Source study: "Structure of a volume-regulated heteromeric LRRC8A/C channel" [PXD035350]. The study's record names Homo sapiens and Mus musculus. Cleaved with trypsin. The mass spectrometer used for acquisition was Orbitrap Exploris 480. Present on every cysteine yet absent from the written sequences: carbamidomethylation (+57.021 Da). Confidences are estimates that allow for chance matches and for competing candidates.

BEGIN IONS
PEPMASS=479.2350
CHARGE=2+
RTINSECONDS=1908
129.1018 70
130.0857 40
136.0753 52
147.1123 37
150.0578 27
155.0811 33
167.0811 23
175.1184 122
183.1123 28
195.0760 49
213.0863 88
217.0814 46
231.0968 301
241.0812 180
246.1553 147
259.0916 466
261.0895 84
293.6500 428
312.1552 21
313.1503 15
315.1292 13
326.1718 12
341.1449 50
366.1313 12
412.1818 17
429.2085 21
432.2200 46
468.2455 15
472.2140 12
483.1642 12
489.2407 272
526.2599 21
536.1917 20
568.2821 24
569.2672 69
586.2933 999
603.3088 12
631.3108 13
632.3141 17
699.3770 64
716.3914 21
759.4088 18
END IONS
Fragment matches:
- 586.2933: y6
- 259.0916: b2
- 293.6500: y6++
- 231.0968: a2
- 489.2407: y5
- 241.0812: b2-H2O
- 246.1553: y2
- 175.1184: y1
- 569.2672: y6-NH3
- 699.3770: y7
- 341.1449: internal PGGE
- 432.2200: y4
- 155.0811: internal PG
- 568.2821: y6-H2O
- 412.1818: internal PGGEA
- 315.1292: internal GGEA
- 472.2140: y5-NH3
Proposed peptides: {"EEIPGGEAR": "confident"}
Formula: C39H64N12O16 | Theoretical neutral mass: 956.4563 Da | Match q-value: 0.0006 | Organism: Homo sapiens | Observed mass: 956.455 Da